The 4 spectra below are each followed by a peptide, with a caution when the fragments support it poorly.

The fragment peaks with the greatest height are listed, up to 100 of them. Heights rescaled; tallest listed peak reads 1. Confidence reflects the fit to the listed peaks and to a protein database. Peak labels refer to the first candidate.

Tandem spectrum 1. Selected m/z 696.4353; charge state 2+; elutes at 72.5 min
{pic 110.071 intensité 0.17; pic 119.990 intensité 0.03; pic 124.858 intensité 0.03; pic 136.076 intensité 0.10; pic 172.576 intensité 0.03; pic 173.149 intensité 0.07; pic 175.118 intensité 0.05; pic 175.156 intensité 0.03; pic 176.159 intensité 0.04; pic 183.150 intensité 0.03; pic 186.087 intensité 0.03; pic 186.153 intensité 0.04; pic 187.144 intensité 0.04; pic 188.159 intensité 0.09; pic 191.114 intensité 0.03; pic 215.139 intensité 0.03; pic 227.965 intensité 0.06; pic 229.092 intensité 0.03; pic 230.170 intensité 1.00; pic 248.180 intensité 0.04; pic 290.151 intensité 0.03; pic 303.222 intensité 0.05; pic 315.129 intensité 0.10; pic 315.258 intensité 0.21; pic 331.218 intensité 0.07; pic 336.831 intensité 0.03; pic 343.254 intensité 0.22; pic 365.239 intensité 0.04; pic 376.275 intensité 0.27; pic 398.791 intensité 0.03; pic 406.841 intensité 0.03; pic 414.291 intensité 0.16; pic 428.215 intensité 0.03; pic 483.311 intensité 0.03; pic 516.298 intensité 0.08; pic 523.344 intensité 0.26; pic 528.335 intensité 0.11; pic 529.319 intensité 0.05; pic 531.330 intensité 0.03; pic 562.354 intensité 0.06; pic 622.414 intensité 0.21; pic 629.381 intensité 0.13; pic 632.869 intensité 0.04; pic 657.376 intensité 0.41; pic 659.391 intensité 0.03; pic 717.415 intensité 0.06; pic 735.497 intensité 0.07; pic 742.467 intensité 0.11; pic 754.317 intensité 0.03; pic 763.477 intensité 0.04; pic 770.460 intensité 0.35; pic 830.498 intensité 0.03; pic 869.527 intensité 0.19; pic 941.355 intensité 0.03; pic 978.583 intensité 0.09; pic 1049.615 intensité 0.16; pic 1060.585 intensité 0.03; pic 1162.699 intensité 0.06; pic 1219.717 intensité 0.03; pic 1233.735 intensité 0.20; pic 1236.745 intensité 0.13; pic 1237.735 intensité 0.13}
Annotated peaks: 376.28 -> y_1 +K(+229.16) | 523.34 -> y_2 +F | 622.41 -> y_3 +V | 735.50 -> y_4 +I | 978.58 -> y_6 +NQ(+0.98) | 1049.62 -> y_7 +A | 343.25 -> b_1 +(+229.16)-I | 414.29 -> b_2 +A | 528.34 -> b_3 +N | 657.38 -> b_4 +Q(+0.98) | 770.46 -> b_5 +I | 869.53 -> b_6 +V | 315.26 -> a_1 | 629.38 -> a_4 | 742.47 -> a_5 | 186.09 -> internal AN | 315.13 -> internal ANQ(+0.98) | 428.22 -> internal ANQ(+0.98)I | 230.17 -> intact tag
Proposed sequence: (+229.16)-IANQ(+0.98)IVFK(+229.16)
Chance of being right: 0.70
Other possibilities: (+229.16)-IAN(+0.98)QIVFK(+229.16) (0.25)
From protein: Small ribosomal subunit protein eS19A (RpS19a, P39018) | Protein positions: 134-141

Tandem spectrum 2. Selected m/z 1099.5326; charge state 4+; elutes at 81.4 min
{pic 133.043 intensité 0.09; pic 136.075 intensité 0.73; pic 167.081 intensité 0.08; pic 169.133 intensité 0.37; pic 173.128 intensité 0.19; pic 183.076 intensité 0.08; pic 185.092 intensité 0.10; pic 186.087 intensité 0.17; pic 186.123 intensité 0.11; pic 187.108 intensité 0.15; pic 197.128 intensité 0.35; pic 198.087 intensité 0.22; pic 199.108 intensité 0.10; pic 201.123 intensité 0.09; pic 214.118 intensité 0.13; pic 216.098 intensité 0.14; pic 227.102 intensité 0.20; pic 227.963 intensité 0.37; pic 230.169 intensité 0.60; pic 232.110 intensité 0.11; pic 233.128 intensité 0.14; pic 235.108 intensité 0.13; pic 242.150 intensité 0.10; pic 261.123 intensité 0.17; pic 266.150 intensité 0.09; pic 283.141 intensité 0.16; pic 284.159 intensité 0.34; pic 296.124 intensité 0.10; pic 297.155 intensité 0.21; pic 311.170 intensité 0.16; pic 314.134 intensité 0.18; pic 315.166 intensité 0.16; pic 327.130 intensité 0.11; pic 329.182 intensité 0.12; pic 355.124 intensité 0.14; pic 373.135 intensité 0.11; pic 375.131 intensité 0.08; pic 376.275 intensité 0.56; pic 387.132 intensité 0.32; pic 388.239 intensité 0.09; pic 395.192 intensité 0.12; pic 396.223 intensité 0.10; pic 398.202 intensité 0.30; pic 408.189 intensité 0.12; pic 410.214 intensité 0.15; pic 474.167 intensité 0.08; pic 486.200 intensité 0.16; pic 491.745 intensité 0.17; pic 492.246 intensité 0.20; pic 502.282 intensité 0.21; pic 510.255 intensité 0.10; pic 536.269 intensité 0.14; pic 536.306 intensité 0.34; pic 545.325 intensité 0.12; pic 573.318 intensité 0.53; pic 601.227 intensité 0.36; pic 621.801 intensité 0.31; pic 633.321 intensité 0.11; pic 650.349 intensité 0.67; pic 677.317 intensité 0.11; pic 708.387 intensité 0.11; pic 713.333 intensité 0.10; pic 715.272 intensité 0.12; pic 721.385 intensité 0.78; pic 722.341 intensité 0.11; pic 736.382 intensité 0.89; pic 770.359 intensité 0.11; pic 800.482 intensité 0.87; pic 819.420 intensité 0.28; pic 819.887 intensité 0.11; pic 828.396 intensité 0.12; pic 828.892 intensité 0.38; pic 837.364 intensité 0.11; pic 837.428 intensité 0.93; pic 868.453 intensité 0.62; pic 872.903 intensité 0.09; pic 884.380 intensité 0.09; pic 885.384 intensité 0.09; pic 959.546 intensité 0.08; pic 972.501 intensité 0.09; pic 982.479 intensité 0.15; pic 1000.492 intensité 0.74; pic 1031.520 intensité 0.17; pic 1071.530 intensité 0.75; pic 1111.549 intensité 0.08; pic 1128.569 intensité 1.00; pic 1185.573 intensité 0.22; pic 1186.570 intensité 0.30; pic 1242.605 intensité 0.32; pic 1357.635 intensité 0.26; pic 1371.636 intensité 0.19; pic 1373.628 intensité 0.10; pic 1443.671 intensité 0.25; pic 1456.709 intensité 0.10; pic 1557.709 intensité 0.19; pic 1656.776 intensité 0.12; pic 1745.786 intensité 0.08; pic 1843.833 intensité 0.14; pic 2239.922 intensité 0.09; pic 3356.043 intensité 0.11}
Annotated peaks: 376.28 -> y_1 +K(+229.16) | 536.31 -> y_2 +C(+57.02) | 650.35 -> y_3 +N | 721.39 -> y_4 +A | 868.45 -> y_5 +F | 1031.52 -> y_6 +Y | 1128.57 -> y_7 +P | 1357.64 -> y_9 +DN | 1456.71 -> y_10 +V | 1745.79 -> y_12 +EC(+57.02) | 388.24 -> b_2 +(+229.16)-AS | 502.28 -> b_3 +N | 573.32 -> b_4 +A | 736.38 -> b_5 +Y | 837.43 -> b_6 +T | 1000.49 -> b_7 +Y | 1071.53 -> b_8 +A | 1185.57 -> b_9 +N | 1371.64 -> b_11 +GE | 1557.71 -> b_13 +AN(+0.98) | 1656.78 -> b_14 +V | 633.32 -> y_3-17 | 1111.55 -> y_7-17 | 819.42 -> b_6-18 | 982.48 -> b_7-18 | 545.33 -> a_4 | 708.39 -> a_5 | 972.50 -> a_7 | 167.08 -> internal SP-18 | 169.13 -> internal VP-28 | 173.13 -> internal SI-28 | 185.09 -> internal SP | 186.09 -> internal NA | 187.11 -> internal VS | 197.13 -> internal VP | 198.09 -> internal QS-18 | 199.11 -> internal PE-28 | 201.12 -> internal SI | 216.10 -> internal QS | 227.10 -> internal PE | 233.13 -> internal PY-28 | 235.11 -> internal AY | 242.15 -> internal IQ | 261.12 -> internal PY | 266.15 -> internal PVS-18 | 284.16 -> internal PVS | 296.12 -> internal SPE-18 | 297.16 -> internal QSV-18 | 311.17 -> internal SIQ-18 | 314.13 -> internal SPE | 315.17 -> internal QSV | 327.13 -> internal DNP | 329.18 -> internal SIQ | 373.14 -> internal GEAN(+0.98) | 375.13 -> internal C(+57.02)VD | 387.13 -> internal PEC(+57.02) | 408.19 -> internal PYF | 474.17 -> internal SPEC(+57.02) | 486.20 -> internal PEC(+57.02)V | 510.26 -> internal PVSPE | 601.23 -> internal PEC(+57.02)VD | 715.27 -> internal PEC(+57.02)VDN | 133.04 -> C(cam) immonium | 136.08 -> Y immonium | 230.17 -> intact tag | 1186.57 -> b_9+i
Proposed sequence: (+229.16)-ASNAYTYANGEAN(+0.98)VSIQSVVPVSPEC(+57.02)VDNPYFANC(+57.02)K(+229.16)
Chance of being right: 0.35
Other possibilities: (+229.16)-ASNAYTYAN(+0.98)GEANVSIQSVVPVSPEC(+57.02)VDNPYFANC(+57.02)K(+229.16) (0.30); (+229.16)-ASNAYTYANGEANVSIQSVVPVSPEC(+57.02)VDNPYFANC(+57.02)K(+229.16) selected as M+1 (0.20)

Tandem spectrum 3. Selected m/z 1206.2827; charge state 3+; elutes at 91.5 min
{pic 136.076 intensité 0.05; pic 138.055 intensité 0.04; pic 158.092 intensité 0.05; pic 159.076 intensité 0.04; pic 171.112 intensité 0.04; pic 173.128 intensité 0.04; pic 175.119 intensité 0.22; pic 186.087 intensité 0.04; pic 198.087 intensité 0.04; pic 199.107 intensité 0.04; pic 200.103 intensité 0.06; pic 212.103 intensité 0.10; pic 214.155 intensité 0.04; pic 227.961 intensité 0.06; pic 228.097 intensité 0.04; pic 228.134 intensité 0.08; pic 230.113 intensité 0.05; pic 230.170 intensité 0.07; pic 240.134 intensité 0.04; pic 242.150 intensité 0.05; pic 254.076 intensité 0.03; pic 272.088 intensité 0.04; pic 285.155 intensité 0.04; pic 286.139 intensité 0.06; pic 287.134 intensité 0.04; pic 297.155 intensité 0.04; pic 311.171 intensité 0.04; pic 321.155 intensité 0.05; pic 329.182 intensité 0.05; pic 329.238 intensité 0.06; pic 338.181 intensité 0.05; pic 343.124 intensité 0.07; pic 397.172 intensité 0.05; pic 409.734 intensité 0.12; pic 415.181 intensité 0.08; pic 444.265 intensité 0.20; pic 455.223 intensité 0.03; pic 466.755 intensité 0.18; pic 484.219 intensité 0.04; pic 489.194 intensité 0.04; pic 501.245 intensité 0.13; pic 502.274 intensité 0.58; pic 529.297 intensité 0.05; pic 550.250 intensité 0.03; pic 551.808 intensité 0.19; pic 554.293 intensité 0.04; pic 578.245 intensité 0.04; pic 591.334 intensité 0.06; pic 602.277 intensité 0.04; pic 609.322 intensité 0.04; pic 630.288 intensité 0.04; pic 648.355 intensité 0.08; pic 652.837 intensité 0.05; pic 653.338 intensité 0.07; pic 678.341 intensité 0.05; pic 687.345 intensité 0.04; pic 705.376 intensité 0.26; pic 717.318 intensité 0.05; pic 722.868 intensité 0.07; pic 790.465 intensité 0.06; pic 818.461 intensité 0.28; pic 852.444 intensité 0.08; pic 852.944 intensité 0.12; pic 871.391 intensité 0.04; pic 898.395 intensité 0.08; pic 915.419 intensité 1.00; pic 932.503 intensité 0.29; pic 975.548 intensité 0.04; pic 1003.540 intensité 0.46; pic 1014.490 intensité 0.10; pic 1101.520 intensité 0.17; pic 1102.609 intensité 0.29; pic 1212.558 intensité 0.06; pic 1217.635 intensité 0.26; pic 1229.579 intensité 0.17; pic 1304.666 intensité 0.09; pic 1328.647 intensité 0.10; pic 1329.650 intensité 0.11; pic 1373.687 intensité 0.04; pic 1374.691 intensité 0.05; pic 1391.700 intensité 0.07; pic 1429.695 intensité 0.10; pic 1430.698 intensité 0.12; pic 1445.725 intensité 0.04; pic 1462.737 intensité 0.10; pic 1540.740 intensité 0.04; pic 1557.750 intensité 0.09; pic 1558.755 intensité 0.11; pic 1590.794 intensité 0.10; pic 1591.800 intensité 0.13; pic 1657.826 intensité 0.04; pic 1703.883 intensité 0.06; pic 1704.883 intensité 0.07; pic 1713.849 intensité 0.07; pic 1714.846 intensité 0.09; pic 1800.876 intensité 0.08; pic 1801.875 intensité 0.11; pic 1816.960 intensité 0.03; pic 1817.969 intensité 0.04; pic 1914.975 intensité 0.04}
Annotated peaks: -
Proposed sequence: unidentified

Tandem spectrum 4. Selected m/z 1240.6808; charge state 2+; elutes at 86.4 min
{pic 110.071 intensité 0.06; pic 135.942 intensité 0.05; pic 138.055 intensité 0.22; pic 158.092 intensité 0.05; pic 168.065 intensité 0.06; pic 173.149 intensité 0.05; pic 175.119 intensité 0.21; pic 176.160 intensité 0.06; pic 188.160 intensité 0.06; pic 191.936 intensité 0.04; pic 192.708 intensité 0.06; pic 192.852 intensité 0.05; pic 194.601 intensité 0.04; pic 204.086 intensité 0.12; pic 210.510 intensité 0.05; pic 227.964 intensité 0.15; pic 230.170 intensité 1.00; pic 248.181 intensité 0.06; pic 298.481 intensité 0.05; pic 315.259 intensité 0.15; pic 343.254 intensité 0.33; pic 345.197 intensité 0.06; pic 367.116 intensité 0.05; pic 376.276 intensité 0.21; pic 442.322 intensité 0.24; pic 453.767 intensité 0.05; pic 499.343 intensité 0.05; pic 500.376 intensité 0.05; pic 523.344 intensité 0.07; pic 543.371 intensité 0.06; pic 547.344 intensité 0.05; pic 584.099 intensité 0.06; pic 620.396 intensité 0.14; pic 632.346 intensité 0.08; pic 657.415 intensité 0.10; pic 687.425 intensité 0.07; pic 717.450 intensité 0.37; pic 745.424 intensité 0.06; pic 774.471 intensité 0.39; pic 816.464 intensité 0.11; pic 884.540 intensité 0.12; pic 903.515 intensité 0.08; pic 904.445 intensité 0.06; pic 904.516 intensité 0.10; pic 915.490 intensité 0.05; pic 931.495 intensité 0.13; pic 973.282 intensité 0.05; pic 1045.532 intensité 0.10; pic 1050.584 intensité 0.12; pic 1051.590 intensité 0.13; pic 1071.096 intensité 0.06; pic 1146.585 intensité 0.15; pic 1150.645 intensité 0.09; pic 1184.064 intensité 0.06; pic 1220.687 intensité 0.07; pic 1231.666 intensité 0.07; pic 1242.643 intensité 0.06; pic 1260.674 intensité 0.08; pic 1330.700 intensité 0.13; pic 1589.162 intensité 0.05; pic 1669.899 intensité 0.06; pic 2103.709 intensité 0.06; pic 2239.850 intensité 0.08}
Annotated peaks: 376.28 -> y_1 +K(+229.16) | 523.34 -> y_2 +F | 620.40 -> y_3 +P | 717.45 -> y_4 +P | 774.47 -> y_5 +G | 903.52 -> y_6 +E | 1050.58 -> y_7 +F | 1220.69 -> y_9 +AV | 343.25 -> b_1 +(+229.16)-I | 442.32 -> b_2 +V | 543.37 -> b_3 +T | 687.43 -> b_5 +GS | 816.46 -> b_6 +E | 931.50 -> b_7 +D | 1045.53 -> b_8 +N | 1146.59 -> b_9 +T | 1330.70 -> b_11 +IA | 1242.64 -> b_10-17 | 315.26 -> a_1 | 1231.67 -> precursor-17(2+) | 230.17 -> intact tag | 904.52 -> y_6+i | 1051.59 -> y_7+i
Proposed sequence: (+229.16)-IVTGSEDNTIAVFEGPPFK(+229.16) selected as M+1
Chance of being right: 0.99

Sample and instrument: The sample was prepared from Drosophila melanogaster. The sample: material: embryos; time: 18-24 h after egg laying; extract: anti-HA immunoprecipitation; mixed conditions: BRWD3-HA IP and Oregon-R control IP, 3 replicates each. Proteolytic enzyme: trypsin. Instrument = Orbitrap Fusion; fragmentation = HCD.